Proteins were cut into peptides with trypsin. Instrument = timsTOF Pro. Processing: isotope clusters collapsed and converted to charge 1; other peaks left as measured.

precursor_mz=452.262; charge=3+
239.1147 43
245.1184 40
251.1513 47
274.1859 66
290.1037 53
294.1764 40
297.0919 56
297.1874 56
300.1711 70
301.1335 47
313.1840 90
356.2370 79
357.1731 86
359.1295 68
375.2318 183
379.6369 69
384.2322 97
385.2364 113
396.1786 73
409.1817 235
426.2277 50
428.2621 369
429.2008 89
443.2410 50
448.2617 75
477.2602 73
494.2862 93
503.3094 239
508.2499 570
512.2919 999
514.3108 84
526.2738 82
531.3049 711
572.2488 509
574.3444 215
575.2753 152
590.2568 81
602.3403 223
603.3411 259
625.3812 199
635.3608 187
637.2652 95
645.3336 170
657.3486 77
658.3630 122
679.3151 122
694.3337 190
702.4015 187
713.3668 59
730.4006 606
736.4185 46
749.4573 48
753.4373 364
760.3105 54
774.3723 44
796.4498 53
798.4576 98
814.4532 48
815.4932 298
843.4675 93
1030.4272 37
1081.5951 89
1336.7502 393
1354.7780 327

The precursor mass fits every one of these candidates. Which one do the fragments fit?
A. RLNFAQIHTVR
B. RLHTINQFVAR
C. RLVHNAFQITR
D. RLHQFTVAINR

A, peptide RLNFAQIHTVR. Matched b and y ions by option: 11 for A, 0 for B, 0 for C and 1 for D.

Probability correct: 0.99
Explained peaks: 274.19 y2+, 313.18 internal AQI, 356.24 a3+, 375.23 y3+, 384.23 b3+, 477.26 y8-H2O++, 494.29 y4-H2O+, 503.31 a4+, 512.29 y4+, 531.30 b4+, 574.34 a5+, 602.34 b5+, 625.38 y5+, 702.40 a6+, 713.37 b6-NH3+, 730.40 b6+, 736.42 y6-NH3+, 753.44 y6+, 815.49 a7+, 843.47 b7+, 1081.60 b9+